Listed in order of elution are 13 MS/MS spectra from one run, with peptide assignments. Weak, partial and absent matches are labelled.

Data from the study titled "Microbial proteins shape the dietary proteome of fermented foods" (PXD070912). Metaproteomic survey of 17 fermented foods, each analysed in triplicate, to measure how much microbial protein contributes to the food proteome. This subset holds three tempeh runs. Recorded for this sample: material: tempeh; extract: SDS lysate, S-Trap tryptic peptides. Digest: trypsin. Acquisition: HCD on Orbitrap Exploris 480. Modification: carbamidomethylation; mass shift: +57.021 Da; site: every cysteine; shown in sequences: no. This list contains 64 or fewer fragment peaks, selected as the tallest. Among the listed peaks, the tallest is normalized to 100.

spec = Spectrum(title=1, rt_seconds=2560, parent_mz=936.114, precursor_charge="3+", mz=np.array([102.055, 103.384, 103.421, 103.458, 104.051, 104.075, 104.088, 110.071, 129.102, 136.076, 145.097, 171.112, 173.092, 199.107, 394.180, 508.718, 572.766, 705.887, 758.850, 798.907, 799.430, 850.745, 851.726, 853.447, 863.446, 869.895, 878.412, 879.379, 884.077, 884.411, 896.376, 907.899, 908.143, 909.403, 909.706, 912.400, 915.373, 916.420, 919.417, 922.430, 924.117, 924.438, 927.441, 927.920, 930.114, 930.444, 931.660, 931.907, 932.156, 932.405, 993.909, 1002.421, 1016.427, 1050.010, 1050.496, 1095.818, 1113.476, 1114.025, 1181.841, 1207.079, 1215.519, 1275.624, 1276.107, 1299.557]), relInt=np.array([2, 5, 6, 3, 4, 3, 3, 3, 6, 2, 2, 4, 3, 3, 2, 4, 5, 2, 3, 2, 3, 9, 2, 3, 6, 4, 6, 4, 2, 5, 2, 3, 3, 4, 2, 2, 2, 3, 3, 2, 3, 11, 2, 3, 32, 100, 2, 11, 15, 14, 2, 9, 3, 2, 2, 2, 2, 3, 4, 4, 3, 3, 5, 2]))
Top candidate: QQHGEKEEDEGEQPRPFP(ox)FPRPR, outside chance, 5%; else QQHGEKEEDEGEQPRPFPFP(ox)RPR, outside chance, 5%; else QQHGEKEEDEGEQPRPFPFPRP(ox)R, outside chance, 5%; else QQHGEKEEDEGEQP(ox)RPFPFPRPR, outside chance, 5%
Too few site-determining ions to place the modification firmly.
Fragment ions, assuming the first:
102.055  Imm-E
110.071  Imm-H
394.180  b(3)
705.887  y(11)²⁺
850.745  y(21)³⁺
863.446  y(14)²⁺
930.114  prec-H2O³⁺
930.444  prec-NH3³⁺
1050.010  y(17)²⁺
1207.079  y(20)²⁺
1275.624  y(21)²⁺

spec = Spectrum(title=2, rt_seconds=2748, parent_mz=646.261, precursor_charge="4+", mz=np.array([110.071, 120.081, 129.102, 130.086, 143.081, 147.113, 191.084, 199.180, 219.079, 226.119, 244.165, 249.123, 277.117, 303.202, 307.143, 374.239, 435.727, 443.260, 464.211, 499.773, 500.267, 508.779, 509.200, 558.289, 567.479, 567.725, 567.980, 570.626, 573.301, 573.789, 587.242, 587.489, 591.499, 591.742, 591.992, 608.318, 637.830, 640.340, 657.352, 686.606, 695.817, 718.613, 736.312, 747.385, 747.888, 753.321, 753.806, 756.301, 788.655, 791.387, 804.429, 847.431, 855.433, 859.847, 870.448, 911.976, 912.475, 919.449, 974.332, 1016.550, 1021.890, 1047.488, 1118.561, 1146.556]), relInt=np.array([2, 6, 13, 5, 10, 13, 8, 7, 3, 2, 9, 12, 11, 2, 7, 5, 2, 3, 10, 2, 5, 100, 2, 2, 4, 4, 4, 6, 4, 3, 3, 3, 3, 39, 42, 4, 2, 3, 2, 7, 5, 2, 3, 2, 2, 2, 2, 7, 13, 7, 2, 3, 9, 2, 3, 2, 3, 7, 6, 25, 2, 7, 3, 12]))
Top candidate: SMPPQCSCEDIRLN(deam)SCHSDCK, uncertain, 40%
Fragment ions:
110.071  Imm-H
129.102  y(1)-H2O
130.086  y(1)-NH3
147.113  y(1)
191.084  a(2)
219.079  b(2)
307.143  y(2)
464.211  y(11)³⁺
509.200  y(4)
567.479  y(18)⁴⁺
567.725  y(18)⁴⁺+i
567.980  y(18)⁴⁺+2i
591.742  y(19)⁴⁺
591.992  y(19)⁴⁺+i
695.817  y(11)²⁺
753.321  y(12)²⁺
756.301  y(18)³⁺
788.655  y(19)³⁺

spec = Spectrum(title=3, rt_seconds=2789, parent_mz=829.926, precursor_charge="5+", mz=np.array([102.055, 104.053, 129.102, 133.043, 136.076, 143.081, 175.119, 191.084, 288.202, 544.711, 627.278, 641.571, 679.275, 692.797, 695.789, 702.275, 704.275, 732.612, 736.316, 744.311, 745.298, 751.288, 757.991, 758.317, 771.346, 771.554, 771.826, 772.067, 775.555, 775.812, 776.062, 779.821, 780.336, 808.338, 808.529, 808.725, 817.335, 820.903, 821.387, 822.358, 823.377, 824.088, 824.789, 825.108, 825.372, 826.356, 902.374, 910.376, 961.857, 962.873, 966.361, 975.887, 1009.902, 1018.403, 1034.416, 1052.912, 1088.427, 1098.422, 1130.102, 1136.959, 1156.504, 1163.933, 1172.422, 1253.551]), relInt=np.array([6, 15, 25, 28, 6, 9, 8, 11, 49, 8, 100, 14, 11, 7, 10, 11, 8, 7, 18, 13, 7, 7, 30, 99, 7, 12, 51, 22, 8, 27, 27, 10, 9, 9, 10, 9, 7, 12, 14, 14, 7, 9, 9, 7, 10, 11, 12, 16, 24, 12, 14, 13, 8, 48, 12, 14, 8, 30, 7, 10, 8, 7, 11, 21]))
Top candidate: KSDHSSSDDESSKPCCDLCM(ox)CTASMPPQCHCADIR, favoured, 80%; else KSDHSSSDDESSKPCCDLCMCTASM(ox)PPQCHCADIR, outside chance, 10%
Too few site-determining ions to place the modification firmly.
Fragment ions, assuming the first:
102.055  Imm-E
104.053  Imm-M
133.043  Imm-C(cam)
175.119  y(1)
288.202  y(2)
544.711  b(10)²⁺
627.278  y(10)²⁺
641.571  b(17)³⁺
679.275  b(18)³⁺
692.797  y(11)²⁺
695.789  b(13)²⁺
704.275  y(17)³⁺
732.612  b(19)³⁺
736.316  y(12)²⁺
744.311  b(14)²⁺
771.346  y(6)
771.826  y(13)²⁺
822.358  y(14)²⁺
902.374  y(15)²⁺
961.857  b(17)²⁺
975.887  y(16)²⁺
1009.902  b(18)-NH3²⁺
1018.403  b(18)²⁺
1088.427  b(10)
1098.422  b(19)²⁺
1156.504  y(9)
1253.551  y(10)

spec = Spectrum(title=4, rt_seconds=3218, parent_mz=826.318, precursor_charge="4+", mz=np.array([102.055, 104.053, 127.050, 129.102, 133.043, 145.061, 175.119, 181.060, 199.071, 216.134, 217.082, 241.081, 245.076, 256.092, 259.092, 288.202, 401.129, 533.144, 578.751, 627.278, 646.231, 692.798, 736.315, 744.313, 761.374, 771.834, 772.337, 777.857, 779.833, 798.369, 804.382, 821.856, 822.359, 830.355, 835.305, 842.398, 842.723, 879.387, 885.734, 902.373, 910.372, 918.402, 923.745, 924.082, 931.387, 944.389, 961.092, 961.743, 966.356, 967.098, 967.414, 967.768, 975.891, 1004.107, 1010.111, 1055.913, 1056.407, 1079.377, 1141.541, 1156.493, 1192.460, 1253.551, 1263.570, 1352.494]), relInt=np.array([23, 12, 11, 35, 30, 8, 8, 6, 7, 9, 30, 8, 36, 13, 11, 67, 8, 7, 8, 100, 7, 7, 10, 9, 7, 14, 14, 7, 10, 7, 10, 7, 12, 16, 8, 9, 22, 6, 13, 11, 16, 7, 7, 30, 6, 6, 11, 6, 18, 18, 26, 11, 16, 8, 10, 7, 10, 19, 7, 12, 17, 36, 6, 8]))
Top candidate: DESSKPCCDLCM(ox)CTASMPPQCHCADIR, favoured, 80%; else DESSKPCCDLCMCTASM(ox)PPQCHCADIR, outside chance, 20%
Too few site-determining ions to place the modification firmly.
Fragment ions, assuming the first:
102.055  Imm-E
104.053  Imm-M
133.043  Imm-C(cam)
175.119  y(1)
216.134  internal SK
217.082  a(2)
245.076  b(2)
288.202  y(2)
401.129  b(4)-H2O
578.751  y(9)²⁺
627.278  y(10)²⁺
646.231  internal PCCDL
692.798  y(11)²⁺
736.315  y(12)²⁺
771.834  y(13)²⁺
772.337  y(13)²⁺+i
822.359  y(14)²⁺
902.373  y(15)²⁺
931.387  y(7)
975.891  y(16)²⁺
1055.913  y(17)²⁺
1056.407  y(17)²⁺+i
1079.377  b(9)
1156.493  y(9)
1192.460  b(10)
1253.551  y(10)
1352.494  b(11)

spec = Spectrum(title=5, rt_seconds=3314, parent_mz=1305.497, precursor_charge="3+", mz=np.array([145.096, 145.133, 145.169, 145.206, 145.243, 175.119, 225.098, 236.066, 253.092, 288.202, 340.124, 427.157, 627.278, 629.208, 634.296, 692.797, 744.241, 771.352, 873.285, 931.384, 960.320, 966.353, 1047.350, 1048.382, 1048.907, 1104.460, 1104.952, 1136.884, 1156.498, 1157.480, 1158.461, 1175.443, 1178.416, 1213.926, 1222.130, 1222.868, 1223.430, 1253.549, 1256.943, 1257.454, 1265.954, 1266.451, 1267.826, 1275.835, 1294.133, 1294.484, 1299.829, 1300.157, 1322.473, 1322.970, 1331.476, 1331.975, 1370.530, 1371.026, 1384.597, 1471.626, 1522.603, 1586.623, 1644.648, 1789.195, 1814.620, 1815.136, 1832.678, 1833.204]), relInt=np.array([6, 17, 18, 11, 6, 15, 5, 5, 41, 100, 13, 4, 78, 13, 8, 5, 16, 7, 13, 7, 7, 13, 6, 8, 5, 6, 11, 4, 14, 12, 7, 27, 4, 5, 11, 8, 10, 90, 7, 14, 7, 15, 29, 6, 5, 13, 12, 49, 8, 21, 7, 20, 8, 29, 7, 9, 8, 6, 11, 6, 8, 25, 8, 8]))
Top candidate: DHSSSDDESSKPCCDLCMCTASMPPQCHCADIR, secure, 99%
Backbone bonds with an ion: 18 of 32
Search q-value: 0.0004
Peptide ends: one end was not made by the enzyme
Fragment ions:
175.119  y(1)
225.098  a(2)
253.092  b(2)
288.202  y(2)
340.124  b(3)
427.157  b(4)
627.278  y(10)²⁺
629.208  b(6)
634.296  y(5)
692.797  y(11)²⁺
744.241  b(7)
771.352  y(6)
873.285  b(8)
931.384  y(7)
960.320  b(9)
1047.350  b(10)
1156.498  y(9)
1175.443  b(11)
1213.926  b(21)-NH3²⁺
1253.549  y(10)
1256.943  b(22)-H2O²⁺
1257.454  b(22)-H2O²⁺+i
1265.954  b(22)²⁺
1266.451  b(22)²⁺+i
1299.829  prec-NH3³⁺
1300.157  prec-NH3³⁺+i
1331.476  b(23)²⁺
1331.975  b(23)²⁺+i
1370.530  y(22)²⁺
1384.597  y(11)
1471.626  y(12)

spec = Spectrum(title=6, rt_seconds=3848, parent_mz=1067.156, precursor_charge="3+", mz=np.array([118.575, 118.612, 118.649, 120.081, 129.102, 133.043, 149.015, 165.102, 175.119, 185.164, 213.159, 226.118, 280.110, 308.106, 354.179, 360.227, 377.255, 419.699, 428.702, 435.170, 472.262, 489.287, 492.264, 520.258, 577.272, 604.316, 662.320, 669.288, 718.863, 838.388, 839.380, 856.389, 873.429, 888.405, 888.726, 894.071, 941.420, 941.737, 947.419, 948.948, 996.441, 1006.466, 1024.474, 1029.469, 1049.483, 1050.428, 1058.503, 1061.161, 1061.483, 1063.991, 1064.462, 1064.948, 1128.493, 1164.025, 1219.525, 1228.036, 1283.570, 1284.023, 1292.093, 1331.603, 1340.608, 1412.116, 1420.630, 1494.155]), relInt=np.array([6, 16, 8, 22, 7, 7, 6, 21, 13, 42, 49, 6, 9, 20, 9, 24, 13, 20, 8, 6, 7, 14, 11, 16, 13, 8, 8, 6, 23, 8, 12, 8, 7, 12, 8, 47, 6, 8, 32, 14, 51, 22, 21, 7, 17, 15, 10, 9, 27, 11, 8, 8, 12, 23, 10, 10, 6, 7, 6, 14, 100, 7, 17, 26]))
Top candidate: LVFCPQQAEDDKCGDIGISIDHD(-h2o)DGTRR, uncertain, 45%; else LVFCPQQAEDDKCGDIGIS(-h2o)IDHDDGTRR, outside chance, 25%; else LVFCPQQAEDDKCGDIGISID(-h2o)HDDGTRR, outside chance, 10%
Too few site-determining ions to place the modification firmly.
Fragment ions, assuming the first:
120.081  Imm-F
133.043  Imm-C(cam)
175.119  y(1)
185.164  a(2)
213.159  b(2)
226.118  internal PQ
280.110  internal FC-CO
308.106  internal FC
354.179  internal PQQ
360.227  b(3)
419.699  y(7)²⁺
472.262  y(4)-NH3
489.287  y(4)
492.264  a(4)
520.258  b(4)
577.272  y(10)²⁺
604.316  y(5)
662.320  y(12)²⁺
718.863  y(13)²⁺
838.388  y(7)
856.389  b(7)-NH3
873.429  b(7)
947.419  y(25)³⁺
948.948  y(17)²⁺
996.441  y(26)³⁺
1006.466  y(18)²⁺
1049.483  y(9)-NH3
1061.161  prec-H2O³⁺
1061.483  prec-NH3³⁺
1063.991  y(19)²⁺
1128.493  y(20)²⁺
1164.025  y(21)²⁺
1219.525  y(22)-NH3²⁺
1228.036  y(22)²⁺
1283.570  y(23)-NH3²⁺
1292.093  y(23)²⁺
1331.603  y(24)-H2O²⁺
1340.608  y(24)²⁺
1412.116  y(25)-NH3²⁺
1420.630  y(25)²⁺
1494.155  y(26)²⁺

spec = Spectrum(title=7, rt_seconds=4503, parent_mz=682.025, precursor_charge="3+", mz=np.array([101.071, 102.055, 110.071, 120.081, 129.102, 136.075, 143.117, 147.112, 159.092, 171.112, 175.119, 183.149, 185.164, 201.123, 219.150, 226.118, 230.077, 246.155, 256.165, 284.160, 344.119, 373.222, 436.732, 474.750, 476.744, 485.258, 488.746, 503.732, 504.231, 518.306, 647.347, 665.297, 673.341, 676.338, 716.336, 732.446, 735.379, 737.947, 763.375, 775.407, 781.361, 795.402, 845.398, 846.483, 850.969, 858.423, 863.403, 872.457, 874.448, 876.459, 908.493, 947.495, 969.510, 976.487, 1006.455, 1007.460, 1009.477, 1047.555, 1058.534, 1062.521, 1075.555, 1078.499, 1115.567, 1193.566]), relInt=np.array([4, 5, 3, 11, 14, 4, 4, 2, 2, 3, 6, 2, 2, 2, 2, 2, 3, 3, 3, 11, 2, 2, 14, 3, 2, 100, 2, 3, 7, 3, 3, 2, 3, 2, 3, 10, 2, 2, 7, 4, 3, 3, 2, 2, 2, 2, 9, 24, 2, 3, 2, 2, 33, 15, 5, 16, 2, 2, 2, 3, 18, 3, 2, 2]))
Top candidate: N(deam)NNPFKFLVPPQESQKR, uncertain, 60%; else NN(deam)NPFKFLVPPQESQKR, outside chance, 30%; else NNN(deam)PFKFLVPPQESQKR, outside chance, 5%
Too few site-determining ions to place the modification firmly.
Fragment ions, assuming the first:
101.071  Imm-Q
102.055  Imm-E
120.081  Imm-F
175.119  y(1)
226.118  internal PQ
230.077  b(2)
344.119  b(3)
373.222  internal PFK
436.732  y(7)²⁺
476.744  y(8)-NH3²⁺
485.258  y(8)²⁺
488.746  b(8)²⁺
518.306  y(4)
647.347  y(5)
716.336  b(6)
732.446  internal PFKFLV
775.407  y(6)
845.398  b(7)-H2O
850.969  y(14)²⁺
863.403  b(7)
872.457  y(7)
969.510  y(8)
976.487  b(8)
1047.555  a(9)
1058.534  b(9)-NH3
1075.555  b(9)

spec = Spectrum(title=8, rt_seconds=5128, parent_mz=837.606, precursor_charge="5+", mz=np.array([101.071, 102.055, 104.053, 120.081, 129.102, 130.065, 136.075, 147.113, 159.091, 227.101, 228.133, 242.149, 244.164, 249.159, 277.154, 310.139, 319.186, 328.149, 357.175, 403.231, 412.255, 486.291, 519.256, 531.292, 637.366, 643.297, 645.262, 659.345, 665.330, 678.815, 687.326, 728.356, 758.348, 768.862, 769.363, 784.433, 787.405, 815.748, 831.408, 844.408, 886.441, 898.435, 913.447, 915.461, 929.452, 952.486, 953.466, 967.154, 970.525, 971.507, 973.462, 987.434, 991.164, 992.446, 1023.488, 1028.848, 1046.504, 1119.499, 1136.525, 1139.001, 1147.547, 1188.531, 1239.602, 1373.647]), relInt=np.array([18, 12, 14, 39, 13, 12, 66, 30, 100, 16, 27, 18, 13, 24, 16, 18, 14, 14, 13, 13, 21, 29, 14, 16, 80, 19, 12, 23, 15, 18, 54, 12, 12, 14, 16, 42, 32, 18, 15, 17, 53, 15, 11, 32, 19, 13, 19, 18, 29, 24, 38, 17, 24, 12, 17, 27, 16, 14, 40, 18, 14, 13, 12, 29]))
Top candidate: LNECQLNN(deam)LNALEPDHRVESEGGLIQTWNSQHPELK, outside chance, 15%; else LNECQLNNLN(deam)ALEPDHRVESEGGLIQTWNSQHPELK, outside chance, 10%; else LNECQLN(deam)NLNALEPDHRVESEGGLIQTWNSQHPELK, outside chance, 10%
Too few site-determining ions to place the modification firmly.
Fragment ions, assuming the first:
101.071  Imm-Q
102.055  Imm-E
129.102  y(1)-H2O
147.113  y(1)
159.091  Imm-W
228.133  b(2)
357.175  b(3)
412.255  internal LNAL
486.291  y(4)
645.262  b(5)
758.348  b(6)
815.748  y(21)³⁺
886.441  y(23)³⁺
929.452  y(24)³⁺
952.486  y(8)
953.466  y(17)-H2O²⁺
967.154  y(25)³⁺
987.434  b(8)
1028.848  y(27)³⁺
1239.602  y(10)

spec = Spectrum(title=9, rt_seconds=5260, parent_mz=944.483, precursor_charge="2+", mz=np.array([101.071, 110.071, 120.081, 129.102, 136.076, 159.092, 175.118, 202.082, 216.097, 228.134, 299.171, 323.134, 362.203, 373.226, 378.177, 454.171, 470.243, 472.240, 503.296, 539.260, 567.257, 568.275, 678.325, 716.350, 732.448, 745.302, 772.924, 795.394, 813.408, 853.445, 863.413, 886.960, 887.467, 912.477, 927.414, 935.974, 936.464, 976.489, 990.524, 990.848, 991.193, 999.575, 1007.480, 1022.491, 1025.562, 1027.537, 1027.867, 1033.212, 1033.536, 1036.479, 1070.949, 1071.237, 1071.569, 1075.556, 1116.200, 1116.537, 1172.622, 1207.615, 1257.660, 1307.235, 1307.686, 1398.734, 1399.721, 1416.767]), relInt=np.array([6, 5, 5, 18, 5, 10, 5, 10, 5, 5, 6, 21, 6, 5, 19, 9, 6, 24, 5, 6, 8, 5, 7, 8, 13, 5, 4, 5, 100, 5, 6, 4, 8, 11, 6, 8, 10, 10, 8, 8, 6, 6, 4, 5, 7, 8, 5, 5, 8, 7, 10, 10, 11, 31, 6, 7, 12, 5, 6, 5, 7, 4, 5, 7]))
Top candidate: N(deam)NNPFKFLVPPQESQK, favoured, 75%; else NN(deam)NPFKFLVPPQESQK, outside chance, 20%; else NNN(deam)PFKFLVPPQESQK, outside chance, 5%
Too few site-determining ions to place the modification firmly.
Fragment ions, assuming the first:
101.071  Imm-Q
120.081  Imm-F
129.102  y(1)-H2O
202.082  a(2)
362.203  y(3)
373.226  internal PFK
732.448  internal PFKFLV
772.924  y(13)²⁺
795.394  y(7)-H2O
813.408  y(7)
863.413  b(7)
886.960  y(15)²⁺
887.467  y(15)²⁺+i
912.477  y(8)
935.974  prec-NH3²⁺
976.489  b(8)
1025.562  y(9)
1075.556  b(9)
1172.622  b(10)

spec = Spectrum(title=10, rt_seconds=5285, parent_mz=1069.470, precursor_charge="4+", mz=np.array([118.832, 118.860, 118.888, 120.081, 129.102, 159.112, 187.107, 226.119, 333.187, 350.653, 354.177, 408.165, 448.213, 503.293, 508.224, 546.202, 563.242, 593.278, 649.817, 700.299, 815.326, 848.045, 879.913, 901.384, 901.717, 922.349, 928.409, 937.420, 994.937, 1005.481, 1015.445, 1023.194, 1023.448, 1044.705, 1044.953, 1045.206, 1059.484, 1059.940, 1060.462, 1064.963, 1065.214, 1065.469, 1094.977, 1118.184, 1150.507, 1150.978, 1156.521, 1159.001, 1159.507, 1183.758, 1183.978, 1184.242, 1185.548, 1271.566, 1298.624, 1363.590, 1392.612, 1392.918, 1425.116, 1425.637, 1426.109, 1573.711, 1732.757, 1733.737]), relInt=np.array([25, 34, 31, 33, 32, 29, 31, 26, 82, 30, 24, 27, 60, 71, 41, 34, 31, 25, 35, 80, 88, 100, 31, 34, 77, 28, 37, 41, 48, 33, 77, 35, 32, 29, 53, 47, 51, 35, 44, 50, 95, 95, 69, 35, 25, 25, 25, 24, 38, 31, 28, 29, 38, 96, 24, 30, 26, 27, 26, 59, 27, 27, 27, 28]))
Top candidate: VSDDEFNN(deam)YKLVFCPQQAEDDKCGDIGISIDHDDGTR with an M+1 precursor, probable, 90%
Backbone bonds with an ion: 21 of 36
Fragment ions:
120.081  Imm-F
159.112  a(2)
187.107  b(2)
226.119  internal PQ
333.187  y(3)
350.653  y(6)²⁺
354.177  internal PQQ
408.165  y(7)²⁺
448.213  y(4)
508.224  y(9)²⁺
546.202  b(5)
563.242  y(5)
593.278  y(11)²⁺
649.817  y(12)²⁺
700.299  y(6)
815.326  y(7)
848.045  y(23)³⁺
879.913  y(16)²⁺
901.384  y(24)³⁺
901.717  y(24)³⁺+i
922.349  b(8)
928.409  y(8)
937.420  y(17)²⁺
994.937  y(18)²⁺
1015.445  y(9)
1064.963  prec-NH3⁴⁺
1065.214  prec-NH3⁴⁺+i
1065.469  prec-NH3⁴⁺+2i
1094.977  y(20)²⁺
1118.184  y(29)³⁺
1150.507  y(21)-NH3²⁺
1156.521  y(30)³⁺
1159.001  y(21)²⁺
1159.507  y(21)²⁺+i
1185.548  y(11)
1271.566  y(23)²⁺
1298.624  y(12)
1425.116  y(25)²⁺
1425.637  b(12)
1732.757  b(14)

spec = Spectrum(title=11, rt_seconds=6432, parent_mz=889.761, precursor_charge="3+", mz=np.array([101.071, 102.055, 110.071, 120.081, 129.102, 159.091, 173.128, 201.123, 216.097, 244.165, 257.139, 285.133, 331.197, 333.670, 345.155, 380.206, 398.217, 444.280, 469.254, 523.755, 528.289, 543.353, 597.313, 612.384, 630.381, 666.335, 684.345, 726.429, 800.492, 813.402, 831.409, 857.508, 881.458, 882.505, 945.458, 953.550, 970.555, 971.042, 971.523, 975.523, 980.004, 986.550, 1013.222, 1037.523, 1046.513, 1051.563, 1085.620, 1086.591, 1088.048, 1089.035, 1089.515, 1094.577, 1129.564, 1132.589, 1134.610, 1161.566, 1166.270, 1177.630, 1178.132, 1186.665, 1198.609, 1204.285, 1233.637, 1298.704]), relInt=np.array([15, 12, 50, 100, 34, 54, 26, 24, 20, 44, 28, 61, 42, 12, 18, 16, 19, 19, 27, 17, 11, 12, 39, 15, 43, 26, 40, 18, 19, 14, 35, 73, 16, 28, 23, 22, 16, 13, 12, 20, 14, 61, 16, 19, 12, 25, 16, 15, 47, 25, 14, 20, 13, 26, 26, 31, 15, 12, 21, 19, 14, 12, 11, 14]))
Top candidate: SAWM(ox)TDEEFAREMLAGVNPNLIR with an M+1 precursor, probable, 90%
Backbone bonds with an ion: 8 of 22
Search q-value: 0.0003
Fragment ions:
102.055  Imm-E
120.081  Imm-F
159.091  Imm-W
345.155  b(3)
612.384  y(5)
726.429  y(6)
882.505  y(8)
953.550  y(9)
980.004  y(17)²⁺
1037.523  y(18)²⁺
1088.048  y(19)²⁺
1129.564  y(20)-CH4SO²⁺
1161.566  y(20)²⁺

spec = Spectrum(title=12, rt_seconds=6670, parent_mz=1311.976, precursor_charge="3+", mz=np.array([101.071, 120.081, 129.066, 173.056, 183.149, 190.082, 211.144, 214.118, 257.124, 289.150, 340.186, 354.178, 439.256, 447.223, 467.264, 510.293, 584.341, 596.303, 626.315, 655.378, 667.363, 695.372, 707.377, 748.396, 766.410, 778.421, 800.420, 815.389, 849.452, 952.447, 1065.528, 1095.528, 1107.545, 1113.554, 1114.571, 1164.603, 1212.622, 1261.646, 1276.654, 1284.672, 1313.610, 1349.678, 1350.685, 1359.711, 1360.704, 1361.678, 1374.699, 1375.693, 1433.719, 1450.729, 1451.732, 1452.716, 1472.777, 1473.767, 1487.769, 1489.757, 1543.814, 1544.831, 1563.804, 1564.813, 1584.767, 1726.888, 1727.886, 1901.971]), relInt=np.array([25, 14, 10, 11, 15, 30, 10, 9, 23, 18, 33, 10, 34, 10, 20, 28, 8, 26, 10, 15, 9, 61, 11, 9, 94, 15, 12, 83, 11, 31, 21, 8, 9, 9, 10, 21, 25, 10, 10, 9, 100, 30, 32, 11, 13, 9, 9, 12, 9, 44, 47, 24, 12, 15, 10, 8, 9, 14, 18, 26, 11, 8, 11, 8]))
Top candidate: AGQPIEVAPSYVFLASNQCSSYITGQVLHPN(deam)GGTVVNG with an M+1 precursor, favoured, 80%; else AGQPIEVAPSYVFLASN(deam)QCSSYITGQVLHPN(deam)GGTVVNG, outside chance, 10%
Fragment ions, assuming the first:
101.071  a(2)
120.081  Imm-F
129.066  b(2)
173.056  y(2)-NH3
183.149  internal PI-CO
190.082  y(2)
211.144  internal PI
214.118  internal VN
257.124  b(3)
289.150  y(3)
340.186  internal PIE
354.178  b(4)
439.256  internal PIEV
447.223  internal PSYV
467.264  b(5)
510.293  internal PIEVA
596.303  b(6)
695.372  b(7)
707.377  internal PSYVFL
748.396  b(8)-H2O
766.410  b(8)
815.389  y(9)
952.447  y(10)
1065.528  y(11)
1113.554  b(11)
1164.603  y(12)
1212.622  b(12)
1349.678  y(14)
1350.685  y(14)+i
1450.729  y(15)
1451.732  y(15)+i
1472.777  b(14)
1543.814  b(15)
1563.804  y(16)
1564.813  y(16)+i
1726.888  y(17)
1727.886  y(17)+i

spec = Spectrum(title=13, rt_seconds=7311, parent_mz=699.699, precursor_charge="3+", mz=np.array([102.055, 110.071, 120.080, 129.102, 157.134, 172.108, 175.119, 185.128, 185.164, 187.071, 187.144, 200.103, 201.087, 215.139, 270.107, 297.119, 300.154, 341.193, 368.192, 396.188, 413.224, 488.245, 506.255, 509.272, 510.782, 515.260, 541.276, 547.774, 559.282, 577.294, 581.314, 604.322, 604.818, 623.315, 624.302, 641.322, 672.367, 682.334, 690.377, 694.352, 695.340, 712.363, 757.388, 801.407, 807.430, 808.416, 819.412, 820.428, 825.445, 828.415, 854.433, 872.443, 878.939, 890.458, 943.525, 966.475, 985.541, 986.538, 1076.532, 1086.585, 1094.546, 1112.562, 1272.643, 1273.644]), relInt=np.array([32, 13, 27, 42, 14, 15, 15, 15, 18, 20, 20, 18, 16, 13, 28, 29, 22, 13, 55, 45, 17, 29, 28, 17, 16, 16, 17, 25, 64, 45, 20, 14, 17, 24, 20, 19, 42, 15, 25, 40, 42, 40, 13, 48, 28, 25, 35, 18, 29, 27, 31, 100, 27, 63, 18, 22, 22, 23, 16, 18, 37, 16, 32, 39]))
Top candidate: not identified